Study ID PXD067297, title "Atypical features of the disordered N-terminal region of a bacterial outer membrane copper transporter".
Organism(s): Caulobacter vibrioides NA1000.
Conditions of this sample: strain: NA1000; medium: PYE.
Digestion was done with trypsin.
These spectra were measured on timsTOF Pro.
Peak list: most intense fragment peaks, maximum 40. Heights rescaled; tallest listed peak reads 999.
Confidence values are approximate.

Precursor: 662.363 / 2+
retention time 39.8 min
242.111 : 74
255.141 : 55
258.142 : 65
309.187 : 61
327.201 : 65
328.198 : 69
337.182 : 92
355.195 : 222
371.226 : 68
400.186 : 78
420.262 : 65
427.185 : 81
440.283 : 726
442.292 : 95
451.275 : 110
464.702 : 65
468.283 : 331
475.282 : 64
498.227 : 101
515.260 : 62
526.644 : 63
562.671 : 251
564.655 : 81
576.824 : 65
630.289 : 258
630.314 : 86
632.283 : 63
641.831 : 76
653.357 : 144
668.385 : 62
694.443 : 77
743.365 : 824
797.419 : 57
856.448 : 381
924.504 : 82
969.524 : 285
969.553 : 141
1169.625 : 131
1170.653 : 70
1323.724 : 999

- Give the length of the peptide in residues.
  Residues: 12.

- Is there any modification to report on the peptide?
  Modifications to report: none.

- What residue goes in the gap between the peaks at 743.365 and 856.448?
  The gap comes to 113.083. The residue that fits is leucine or isoleucine (L/I), residue mass 113.084.

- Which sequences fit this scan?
  PGSLLILDDQPR
Reliability: confident, 99%
Also possible: nothing close

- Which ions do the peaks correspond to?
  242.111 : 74 b3
255.141 : 55 y2-NH3
258.142 : 65 int. GSL
309.187 : 61 unassigned
327.201 : 65 a4
328.198 : 69 unassigned
337.182 : 92 b4-H2O
355.195 : 222 b4
371.226 : 68 int. GSLL
400.186 : 78 unassigned
420.262 : 65 unassigned
427.185 : 81 unassigned
440.283 : 726 a5
442.292 : 95 unassigned
451.275 : 110 unassigned
464.702 : 65 unassigned
468.283 : 331 b5
475.282 : 64 unassigned
498.227 : 101 y4-NH3
515.260 : 62 y4
526.644 : 63 unassigned
562.671 : 251 unassigned
564.655 : 81 unassigned
576.824 : 65 y10-NH3^2
630.289 : 258 y5
630.314 : 86 unassigned
632.283 : 63 unassigned
641.831 : 76 unassigned
653.357 : 144 parent-H2O^2
668.385 : 62 unassigned
694.443 : 77 b7
743.365 : 824 y6
797.419 : 57 unassigned
856.448 : 381 y7
924.504 : 82 b9
969.524 : 285 y8
969.553 : 141 unassigned
1169.625 : 131 y10
1170.653 : 70 unassigned
1323.724 : 999 parent

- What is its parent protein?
  Mth938-like membrane protein (CCNA_02068, A0A0H3C8W3), residues 23 to 34.

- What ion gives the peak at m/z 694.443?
  m/z 694.443 is due to b7, that is, the first 7 residues (PGSLLIL), charge 1+.

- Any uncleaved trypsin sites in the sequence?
  None present.